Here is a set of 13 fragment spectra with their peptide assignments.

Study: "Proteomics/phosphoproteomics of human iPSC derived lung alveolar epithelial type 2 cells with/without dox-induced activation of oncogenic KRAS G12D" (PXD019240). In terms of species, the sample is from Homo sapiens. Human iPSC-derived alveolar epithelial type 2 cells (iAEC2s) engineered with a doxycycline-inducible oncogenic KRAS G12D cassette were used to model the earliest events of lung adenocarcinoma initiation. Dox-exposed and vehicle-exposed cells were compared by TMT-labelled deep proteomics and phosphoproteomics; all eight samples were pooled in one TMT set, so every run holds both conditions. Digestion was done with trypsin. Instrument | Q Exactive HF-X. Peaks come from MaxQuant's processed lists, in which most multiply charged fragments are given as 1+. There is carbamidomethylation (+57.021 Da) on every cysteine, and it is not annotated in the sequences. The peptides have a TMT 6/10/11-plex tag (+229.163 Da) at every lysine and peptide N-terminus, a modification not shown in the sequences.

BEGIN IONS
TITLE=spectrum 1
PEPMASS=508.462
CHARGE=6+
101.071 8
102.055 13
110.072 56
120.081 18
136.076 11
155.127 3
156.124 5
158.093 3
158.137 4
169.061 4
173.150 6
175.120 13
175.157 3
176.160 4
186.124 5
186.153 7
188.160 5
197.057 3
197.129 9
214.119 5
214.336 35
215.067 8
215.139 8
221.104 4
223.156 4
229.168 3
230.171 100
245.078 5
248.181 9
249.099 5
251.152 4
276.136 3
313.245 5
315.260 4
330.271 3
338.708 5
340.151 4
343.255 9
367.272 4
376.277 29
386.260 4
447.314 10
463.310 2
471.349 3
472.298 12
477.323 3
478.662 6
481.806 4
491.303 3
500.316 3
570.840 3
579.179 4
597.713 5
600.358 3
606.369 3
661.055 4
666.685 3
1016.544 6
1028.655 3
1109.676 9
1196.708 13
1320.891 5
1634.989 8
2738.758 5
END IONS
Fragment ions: {"y_1 +K": 376.277, "y_2 +D": 491.303, "y_5++ +EKY": 570.840, "y_7 +HK": 1634.989, "y_10+++ +FQA": 661.055, "b_1 +I": 343.255, "b_2 +E": 472.298, "b_3 +Q": 600.358, "a_1": 315.260, "imm(Q)": 101.071, "imm(E)": 102.055, "imm(H)": 110.072, "imm(F)": 120.081, "imm(Y)": 136.076, "intact tag": 230.171}
Call: IEQSQHLFQAHKEKYDK
P(correct): 99%

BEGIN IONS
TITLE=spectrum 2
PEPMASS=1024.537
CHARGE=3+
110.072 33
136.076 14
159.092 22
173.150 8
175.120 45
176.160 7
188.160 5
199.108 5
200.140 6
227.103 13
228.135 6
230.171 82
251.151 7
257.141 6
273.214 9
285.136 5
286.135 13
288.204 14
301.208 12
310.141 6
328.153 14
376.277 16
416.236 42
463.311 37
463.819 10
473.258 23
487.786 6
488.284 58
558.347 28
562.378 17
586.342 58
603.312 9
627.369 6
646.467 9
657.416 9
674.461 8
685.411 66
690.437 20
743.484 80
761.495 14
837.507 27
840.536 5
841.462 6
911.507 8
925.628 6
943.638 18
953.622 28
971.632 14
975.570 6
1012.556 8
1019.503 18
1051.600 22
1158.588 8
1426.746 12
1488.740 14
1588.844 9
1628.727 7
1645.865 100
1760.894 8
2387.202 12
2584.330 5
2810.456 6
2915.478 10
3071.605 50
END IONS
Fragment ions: {"y_1 +R": 175.120, "y_4 +ALE": 488.284, "y_5 +D": 603.312, "y_9": 1019.503, "y_12 +PKD": 1588.844, "y_13 +G": 1645.865, "y_14 +D": 1760.894, "y_19": 2387.202, "b_1 +A": 301.208, "b_2 +D": 416.236, "b_3 +G": 473.258, "b_4 +I": 586.342, "b_5 +V": 685.411, "b_7 +PE": 911.507, "b_8 +T": 1012.556, "b_11 +WID": 1426.746, "b_20": 2584.330, "a_1": 273.214, "a_4": 558.347, "a_5": 657.416, "prec": 3071.605, "int(PE-CO)": 199.108, "int(PE)": 227.103, "int(PET-H2O)": 310.141, "int(PET)": 328.153, "int(DGPK)": 627.369, "imm(W)": 159.092, "intact tag": 230.171}
Call: ADGIVPETWIDGPKDTSVEDALER
P(correct): 98%

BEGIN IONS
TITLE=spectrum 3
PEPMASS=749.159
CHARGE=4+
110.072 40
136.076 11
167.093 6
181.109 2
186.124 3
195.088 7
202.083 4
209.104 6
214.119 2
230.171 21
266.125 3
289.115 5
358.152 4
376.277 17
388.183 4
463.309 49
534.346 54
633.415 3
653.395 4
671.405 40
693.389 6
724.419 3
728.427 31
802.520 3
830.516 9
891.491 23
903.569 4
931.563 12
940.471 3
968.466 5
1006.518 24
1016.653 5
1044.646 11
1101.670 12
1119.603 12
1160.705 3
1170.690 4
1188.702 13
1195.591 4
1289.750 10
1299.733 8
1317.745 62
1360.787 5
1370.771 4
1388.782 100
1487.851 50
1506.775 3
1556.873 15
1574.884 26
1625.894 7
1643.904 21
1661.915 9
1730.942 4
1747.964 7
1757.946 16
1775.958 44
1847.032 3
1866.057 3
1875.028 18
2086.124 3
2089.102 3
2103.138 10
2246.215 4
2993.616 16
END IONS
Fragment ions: {"y_1 +K": 376.277, "y_2 +S": 463.309, "y_3 +A": 534.346, "y_4 +H": 671.405, "y_5 +G": 728.427, "y_6 +Y": 891.491, "y_7 +D": 1006.518, "y_8 +I": 1119.603, "y_12": 1506.775, "b_3 +NKE": 830.516, "b_4 +T": 931.563, "b_5 +L": 1044.646, "b_6 +G": 1101.670, "b_7 +S": 1188.702, "b_8 +E": 1317.745, "b_9 +A": 1388.782, "b_10 +V": 1487.851, "b_11 +S": 1574.884, "b_12 +S": 1661.915, "b_13 +N": 1775.958, "b_14 +V": 1875.028, "b_16 +ID": 2103.138, "y_4-H2O": 653.395, "b_7-H2O": 1170.690, "b_8-H2O": 1299.733, "b_9-H2O": 1370.771, "b_11-H2O": 1556.873, "b_12-H2O": 1643.904, "b_13-H2O": 1757.946, "b_16-NH3": 2086.124, "a_3": 802.520, "a_4": 903.569, "a_5": 1016.653, "a_7": 1160.705, "a_8": 1289.750, "a_9": 1360.787, "a_13": 1747.964, "a_14": 1847.032, "prec": 2993.616, "int(GH-CO)": 167.093, "int(HA-CO)": 181.109, "int(NV-CO)": 186.124, "int(GH)": 195.088, "int(SN)": 202.083, "int(HA)": 209.104, "int(NV)": 214.119, "int(GHA)": 266.125, "int(SSN)": 289.115, "int(YGH)": 358.152, "int(VSSN)": 388.183, "imm(H)": 110.072, "imm(Y)": 136.076, "intact tag": 230.171}
Call: NKETLGSEAVSSNVIDYGHASK
P(correct): 99%

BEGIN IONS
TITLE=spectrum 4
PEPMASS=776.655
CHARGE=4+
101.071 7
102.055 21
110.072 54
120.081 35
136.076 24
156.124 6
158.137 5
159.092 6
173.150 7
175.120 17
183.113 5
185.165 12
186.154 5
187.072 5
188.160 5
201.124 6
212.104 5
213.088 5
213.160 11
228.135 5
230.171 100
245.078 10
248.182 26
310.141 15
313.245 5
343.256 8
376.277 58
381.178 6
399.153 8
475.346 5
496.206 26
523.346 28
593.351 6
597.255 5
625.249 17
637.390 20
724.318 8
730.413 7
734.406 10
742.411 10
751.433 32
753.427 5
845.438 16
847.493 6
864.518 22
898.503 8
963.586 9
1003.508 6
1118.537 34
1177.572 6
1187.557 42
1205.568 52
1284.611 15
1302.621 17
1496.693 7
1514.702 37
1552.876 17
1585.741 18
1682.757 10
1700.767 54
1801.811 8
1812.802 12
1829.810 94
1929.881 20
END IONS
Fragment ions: {"y_1 +K": 376.277, "y_2 +F": 523.346, "y_3 +N": 637.390, "y_4 +N": 751.433, "y_5 +L": 864.518, "y_6 +V": 963.586, "b_1 +I": 343.256, "b_3 +YS": 593.351, "b_4 +H": 730.413, "b_5 +D": 845.438, "b_7 +GT": 1003.508, "b_8 +D": 1118.537, "b_9 +S": 1205.568, "b_10 +P": 1302.621, "b_12 +PD": 1514.702, "b_13 +A": 1585.741, "b_14 +D": 1700.767, "b_15 +E": 1829.810, "y_4-NH3": 734.406, "y_5-NH3": 847.493, "b_9-H2O": 1187.557, "b_10-H2O": 1284.611, "b_12-H2O": 1496.693, "b_14-H2O": 1682.757, "a_9": 1177.572, "a_15": 1801.811, "int(VI-CO)": 185.165, "int(DA)": 187.072, "int(PD)": 213.088, "int(VI)": 213.160, "int(LN)": 228.135, "int(DE)": 245.078, "int(PPD)": 310.141, "int(PPDA)": 381.178, "int(PDAD)": 399.153, "int(PPDAD)": 496.206, "int(PPDADE)": 625.249, "imm(E)": 102.055, "imm(H)": 110.072, "imm(F)": 120.081, "imm(Y)": 136.076, "intact tag": 230.171}
Call: IYSHDGTDSPPDADEVVIVLNNFK
P(correct): 99%

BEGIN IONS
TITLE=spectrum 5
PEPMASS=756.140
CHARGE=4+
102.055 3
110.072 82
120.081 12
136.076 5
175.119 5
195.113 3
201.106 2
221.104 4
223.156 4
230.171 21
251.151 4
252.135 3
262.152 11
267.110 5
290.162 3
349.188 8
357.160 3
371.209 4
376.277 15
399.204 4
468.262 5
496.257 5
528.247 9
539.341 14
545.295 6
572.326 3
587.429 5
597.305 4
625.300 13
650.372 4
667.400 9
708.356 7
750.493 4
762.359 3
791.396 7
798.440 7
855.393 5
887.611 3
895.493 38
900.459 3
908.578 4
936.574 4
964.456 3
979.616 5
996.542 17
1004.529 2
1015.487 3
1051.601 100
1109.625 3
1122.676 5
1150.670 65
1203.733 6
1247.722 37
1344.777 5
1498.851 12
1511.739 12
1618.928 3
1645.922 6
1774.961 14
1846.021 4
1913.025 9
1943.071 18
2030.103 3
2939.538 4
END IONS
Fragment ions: {"y_1 +R": 175.119, "y_14": 1846.021, "y_15 +P": 1943.071, "y_16 +S": 2030.103, "b_2 +WE": 545.295, "b_3 +Y": 708.356, "b_4 +M[Oxidation]": 855.393, "b_4-CH4SO": 791.396, "b_6-CH4SO": 1015.487, "imm(E)": 102.055, "imm(H)": 110.072, "imm(Y)": 136.076, "intact tag": 230.171}
Call: WEYM[Oxidation]HSPSENSKEAEILEVLR
P(correct): 90%

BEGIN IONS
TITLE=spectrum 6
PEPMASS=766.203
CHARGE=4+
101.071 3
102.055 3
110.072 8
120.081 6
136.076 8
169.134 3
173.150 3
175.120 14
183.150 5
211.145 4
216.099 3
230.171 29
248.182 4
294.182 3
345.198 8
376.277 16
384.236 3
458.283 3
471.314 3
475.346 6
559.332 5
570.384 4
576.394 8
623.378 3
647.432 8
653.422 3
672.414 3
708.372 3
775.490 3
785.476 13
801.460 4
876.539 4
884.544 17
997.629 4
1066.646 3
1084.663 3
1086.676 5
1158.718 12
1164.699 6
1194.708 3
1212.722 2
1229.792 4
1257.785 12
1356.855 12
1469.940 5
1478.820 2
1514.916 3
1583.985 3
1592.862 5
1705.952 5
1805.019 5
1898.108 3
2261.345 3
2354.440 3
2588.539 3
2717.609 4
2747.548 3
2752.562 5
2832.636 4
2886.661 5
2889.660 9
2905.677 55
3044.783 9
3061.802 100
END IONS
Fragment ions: {"y_1 +R": 175.120, "y_6": 708.372, "y_8 +VK": 1164.699, "y_11 +GQE": 1478.820, "y_12 +N": 1592.862, "y_13 +I": 1705.952, "y_14 +V": 1805.019, "y_16 +KV": 2261.345, "y_20": 2717.609, "b_1 +D": 345.198, "b_2 +L": 458.283, "b_3 +T": 559.332, "b_4 +I": 672.414, "b_5 +E": 801.460, "b_6 +K": 1158.718, "b_7 +V": 1257.785, "b_8 +V": 1356.855, "b_9 +I": 1469.940, "b_10 +N": 1583.985, "b_13 +GQE": 1898.108, "b_15 +VK": 2354.440, "b_15+++": 785.476, "b_17 +YA": 2588.539, "a_7": 1229.792, "prec": 3061.802, "imm(Q)": 101.071, "imm(E)": 102.055, "imm(Y)": 136.076, "intact tag": 230.171}
Call: DLTIEKVVINGQEVKYALGER
P(correct): 99%

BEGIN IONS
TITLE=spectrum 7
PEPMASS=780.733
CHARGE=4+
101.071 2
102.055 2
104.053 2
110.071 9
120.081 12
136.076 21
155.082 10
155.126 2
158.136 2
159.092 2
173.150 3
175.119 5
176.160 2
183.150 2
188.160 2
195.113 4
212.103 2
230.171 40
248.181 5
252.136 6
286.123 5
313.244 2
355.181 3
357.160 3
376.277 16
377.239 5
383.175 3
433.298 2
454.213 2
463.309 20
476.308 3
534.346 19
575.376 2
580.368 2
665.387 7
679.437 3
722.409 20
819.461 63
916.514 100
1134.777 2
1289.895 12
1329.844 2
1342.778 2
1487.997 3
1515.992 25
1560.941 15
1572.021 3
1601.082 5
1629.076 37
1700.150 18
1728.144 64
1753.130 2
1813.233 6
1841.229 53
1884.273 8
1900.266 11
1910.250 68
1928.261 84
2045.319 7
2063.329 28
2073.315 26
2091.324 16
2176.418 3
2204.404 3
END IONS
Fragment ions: {"y_1 +K": 376.277, "y_2 +S": 463.309, "y_3 +A": 534.346, "y_4 +M": 665.387, "y_5 +G": 722.409, "y_6 +P": 819.461, "y_7 +P": 916.514, "b_1 +F": 377.239, "b_2 +V": 476.308, "b_3 +V": 575.376, "b_5 +KK": 1289.895, "b_7 +PE": 1515.992, "b_8 +L": 1629.076, "b_9 +V": 1728.144, "b_10 +I": 1841.229, "b_11 +S": 1928.261, "b_12 +Y": 2091.324, "b_13 +L": 2204.404, "b_11-H2O": 1910.250, "b_12-H2O": 2073.315, "a_7": 1487.997, "a_8": 1601.082, "a_9": 1700.150, "a_10": 1813.233, "a_11": 1900.266, "a_12": 2063.329, "a_13": 2176.418, "int(PG)": 155.082, "int(PP)": 195.113, "int(PPG)": 252.136, "int(PGM)": 286.123, "int(PGMA)": 357.160, "int(PPGM)": 383.175, "int(PPGMA)": 454.213, "imm(E)": 102.055, "imm(M)": 104.053, "imm(F)": 120.081, "imm(Y)": 136.076, "intact tag": 230.171}
Call: FVVKKPELVISYLPPGMASK
P(correct): 99%

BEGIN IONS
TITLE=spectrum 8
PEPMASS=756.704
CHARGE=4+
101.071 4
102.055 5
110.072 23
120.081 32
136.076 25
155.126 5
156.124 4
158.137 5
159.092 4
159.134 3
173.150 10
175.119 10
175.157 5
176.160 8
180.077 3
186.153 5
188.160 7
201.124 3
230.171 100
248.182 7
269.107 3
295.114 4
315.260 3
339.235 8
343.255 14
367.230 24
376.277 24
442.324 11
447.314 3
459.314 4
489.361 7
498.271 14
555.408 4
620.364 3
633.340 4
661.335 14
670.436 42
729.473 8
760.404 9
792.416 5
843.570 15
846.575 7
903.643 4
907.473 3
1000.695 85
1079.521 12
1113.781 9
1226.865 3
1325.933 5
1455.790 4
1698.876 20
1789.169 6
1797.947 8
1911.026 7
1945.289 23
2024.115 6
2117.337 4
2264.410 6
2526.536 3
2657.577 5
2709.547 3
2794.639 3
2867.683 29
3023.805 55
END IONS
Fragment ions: {"y_1 +K": 376.277, "y_2 +L": 489.361, "y_4 +GK": 903.643, "y_5 +P": 1000.695, "y_6 +I": 1113.781, "y_7 +L": 1226.865, "y_8 +V": 1325.933, "y_11 +FKD": 1945.289, "y_13 +GD": 2117.337, "y_14 +F": 2264.410, "y_16 +YV": 2526.536, "y_17 +M": 2657.577, "b_1 +H": 367.230, "b_2 +M": 498.271, "b_3 +Y": 661.335, "b_4 +V": 760.404, "b_5 +F": 907.473, "b_7 +GD": 1079.521, "b_10 +FKD": 1698.876, "b_11 +V": 1797.947, "b_12 +L": 1911.026, "b_13 +I": 2024.115, "a_1": 339.235, "a_3": 633.340, "prec": 3023.805, "int(MY)": 295.114, "int(DFK)": 620.364, "imm(H)": 110.072, "imm(F)": 120.081, "imm(Y)": 136.076, "intact tag": 230.171}
Call: HMYVFGDFKDVLIPGKLK
P(correct): 99%

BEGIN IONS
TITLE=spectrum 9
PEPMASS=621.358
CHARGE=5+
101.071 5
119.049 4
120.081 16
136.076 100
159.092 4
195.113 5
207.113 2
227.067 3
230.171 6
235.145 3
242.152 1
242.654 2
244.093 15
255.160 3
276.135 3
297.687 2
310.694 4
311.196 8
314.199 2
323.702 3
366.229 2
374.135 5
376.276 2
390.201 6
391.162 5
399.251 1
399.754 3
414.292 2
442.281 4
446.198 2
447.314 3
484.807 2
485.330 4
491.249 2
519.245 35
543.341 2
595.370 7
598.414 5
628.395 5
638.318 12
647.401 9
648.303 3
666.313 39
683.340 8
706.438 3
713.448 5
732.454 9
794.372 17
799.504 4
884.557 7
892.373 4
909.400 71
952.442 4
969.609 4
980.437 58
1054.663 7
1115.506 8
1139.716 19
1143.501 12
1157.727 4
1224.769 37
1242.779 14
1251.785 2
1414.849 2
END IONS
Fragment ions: {"y_1 +K": 376.276, "y_2 +A": 447.314, "y_7": 1251.785, "y_8 +Y": 1414.849, "b_2 +LA": 414.292, "b_3 +A": 485.330, "b_4 +L": 598.414, "imm(Y)": 136.076, "imm(W)": 159.092, "intact tag": 230.171}
Call: LAALPENPPAIDWAYYKANVAK
P(correct): 90%

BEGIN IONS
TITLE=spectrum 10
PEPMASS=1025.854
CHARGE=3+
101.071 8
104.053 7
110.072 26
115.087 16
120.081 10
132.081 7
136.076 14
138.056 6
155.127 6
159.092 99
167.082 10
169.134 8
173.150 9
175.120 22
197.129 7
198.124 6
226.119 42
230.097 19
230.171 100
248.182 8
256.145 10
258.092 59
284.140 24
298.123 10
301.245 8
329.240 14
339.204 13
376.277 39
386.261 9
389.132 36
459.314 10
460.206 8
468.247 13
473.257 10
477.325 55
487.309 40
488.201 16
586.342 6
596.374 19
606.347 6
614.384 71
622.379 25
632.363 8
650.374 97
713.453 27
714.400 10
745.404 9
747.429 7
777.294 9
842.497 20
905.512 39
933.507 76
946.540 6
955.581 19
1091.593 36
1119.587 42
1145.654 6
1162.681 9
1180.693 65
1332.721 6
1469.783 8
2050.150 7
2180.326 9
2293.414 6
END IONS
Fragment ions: {"y_1 +K": 376.277, "y_2 +T": 477.325, "y_3 +H": 614.384, "y_4 +V": 713.453, "y_5 +E": 842.497, "y_6 +L": 955.581, "y_8 +PQ": 1180.693, "y_11 +SSD": 1469.783, "b_1 +V": 329.240, "b_2 +G": 386.261, "b_3 +T": 487.309, "b_4 +Y": 650.374, "b_5 +P": 747.429, "b_6 +W": 933.507, "b_7 +W": 1119.587, "y_3-H2O": 596.374, "y_8-H2O": 1162.681, "b_4-H2O": 632.363, "a_1": 301.245, "a_3": 459.314, "a_4": 622.379, "a_6": 905.512, "a_7": 1091.593, "int(PQ-CO)": 198.124, "int(PQ)": 226.119, "int(PC-CO)": 230.097, "int(PW-CO)": 256.145, "int(PC)": 258.092, "int(PW)": 284.140, "int(PQL)": 339.204, "int(PCM)": 389.132, "int(PQLE)": 468.247, "int(PCMV)": 488.201, "imm(Q)": 101.071, "imm(M)": 104.053, "imm(H)": 110.072, "imm(Y)": 136.076, "imm(W)": 159.092, "intact tag": 230.171}
Call: VGTYPWWPCMVSSDPQLEVHTK
P(correct): 99%

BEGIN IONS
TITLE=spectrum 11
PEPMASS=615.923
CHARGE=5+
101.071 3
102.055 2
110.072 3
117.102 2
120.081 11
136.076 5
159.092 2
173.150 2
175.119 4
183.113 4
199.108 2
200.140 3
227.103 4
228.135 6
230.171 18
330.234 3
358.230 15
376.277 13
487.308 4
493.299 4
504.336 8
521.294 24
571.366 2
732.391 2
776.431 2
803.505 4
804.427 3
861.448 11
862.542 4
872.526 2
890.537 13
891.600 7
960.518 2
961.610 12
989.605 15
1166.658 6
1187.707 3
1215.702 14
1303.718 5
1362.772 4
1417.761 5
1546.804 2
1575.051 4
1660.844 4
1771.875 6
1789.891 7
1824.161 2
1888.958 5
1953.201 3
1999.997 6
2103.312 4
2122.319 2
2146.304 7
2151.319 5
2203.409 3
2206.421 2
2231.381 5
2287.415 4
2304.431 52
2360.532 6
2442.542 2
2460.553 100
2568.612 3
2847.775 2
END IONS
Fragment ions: {"y_1 +R": 175.119, "y_5": 891.600, "y_7 +CD": 1166.658, "y_8 +H": 1303.718, "y_9 +N": 1417.761, "y_10 +E": 1546.804, "y_11 +N": 1660.844, "y_12 +E": 1789.891, "y_13 +V": 1888.958, "b_1 +Q": 358.230, "b_2 +Y": 521.294, "b_4 +PW": 804.427, "b_5 +G": 861.448, "b_6 +V": 960.518, "y_6-NH3": 989.605, "y_12-H2O": 1771.875, "y_14-NH3": 1999.997, "a_1": 330.234, "a_2": 493.299, "a_4": 776.431, "imm(Q)": 101.071, "imm(E)": 102.055, "imm(H)": 110.072, "imm(F)": 120.081, "imm(Y)": 136.076, "imm(W)": 159.092, "intact tag": 230.171}
Call: QYPWGVVQVENENHCDFVKLR
P(correct): 99%

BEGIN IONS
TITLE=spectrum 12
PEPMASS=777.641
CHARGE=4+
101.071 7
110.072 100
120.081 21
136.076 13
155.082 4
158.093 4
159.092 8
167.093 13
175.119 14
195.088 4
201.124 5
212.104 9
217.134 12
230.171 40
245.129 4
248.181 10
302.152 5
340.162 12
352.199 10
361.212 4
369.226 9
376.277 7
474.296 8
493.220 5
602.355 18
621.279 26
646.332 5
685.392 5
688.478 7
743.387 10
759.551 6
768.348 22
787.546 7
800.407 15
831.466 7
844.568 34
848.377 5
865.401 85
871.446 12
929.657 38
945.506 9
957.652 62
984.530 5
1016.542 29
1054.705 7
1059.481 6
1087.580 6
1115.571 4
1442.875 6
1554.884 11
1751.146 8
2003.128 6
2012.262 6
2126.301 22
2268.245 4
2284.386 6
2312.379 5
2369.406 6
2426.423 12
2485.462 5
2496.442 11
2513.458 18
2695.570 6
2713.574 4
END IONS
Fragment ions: {"y_1 +R": 175.119, "y_3 +PP": 369.226, "y_6 +GGY": 646.332, "y_7 +P": 743.387, "y_8 +G": 800.407, "y_9 +A": 871.446, "y_10 +L": 984.530, "y_11 +M": 1115.571, "b_1 +M": 361.212, "b_2 +L": 474.296, "b_3 +Q": 602.355, "b_5 +TQ": 831.466, "b_6 +N": 945.506, "b_7 +A": 1016.542, "b_8 +A": 1087.580, "y_1-NH3": 158.093, "y_3-NH3": 352.199, "b_4-H2O": 685.392, "int(GPG)": 212.104, "int(QPN)": 340.162, "imm(Q)": 101.071, "imm(F)": 120.081, "imm(Y)": 136.076, "intact tag": 230.171}
Call: MLQTQNAAFQPNQYQMLAGPGGYPPR
P(correct): 99%

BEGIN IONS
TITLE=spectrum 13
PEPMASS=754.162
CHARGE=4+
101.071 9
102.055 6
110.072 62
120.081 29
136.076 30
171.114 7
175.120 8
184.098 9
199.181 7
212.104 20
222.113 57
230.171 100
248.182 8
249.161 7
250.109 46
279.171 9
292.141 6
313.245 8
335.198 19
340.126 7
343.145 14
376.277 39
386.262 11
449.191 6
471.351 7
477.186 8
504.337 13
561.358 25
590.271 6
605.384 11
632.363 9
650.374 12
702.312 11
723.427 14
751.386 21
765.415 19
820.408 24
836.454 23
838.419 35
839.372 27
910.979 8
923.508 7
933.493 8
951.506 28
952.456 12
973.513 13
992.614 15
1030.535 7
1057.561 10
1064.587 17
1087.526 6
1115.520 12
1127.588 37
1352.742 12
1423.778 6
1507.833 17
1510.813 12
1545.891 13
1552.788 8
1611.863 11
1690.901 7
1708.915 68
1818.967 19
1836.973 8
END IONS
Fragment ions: {"y_1 +K": 376.277, "y_4 +PYS": 723.427, "y_6 +RL": 992.614, "y_10": 1352.742, "y_11 +A": 1423.778, "y_12 +S": 1510.813, "y_13 +T": 1611.863, "y_14 +P": 1708.915, "y_15 +Q": 1836.973, "b_5": 751.386, "b_6 +S": 838.419, "b_7 +L": 951.506, "b_8 +L": 1064.587, "y_14-H2O": 1690.901, "y_15-H2O": 1818.967, "b_6-H2O": 820.408, "b_7-H2O": 933.493, "a_7": 923.508, "imm(Q)": 101.071, "imm(F)": 120.081, "imm(Y)": 136.076, "intact tag": 230.171}
Call: ATFSDSLLIQPTSAGSTDRLPYSK
P(correct): 99%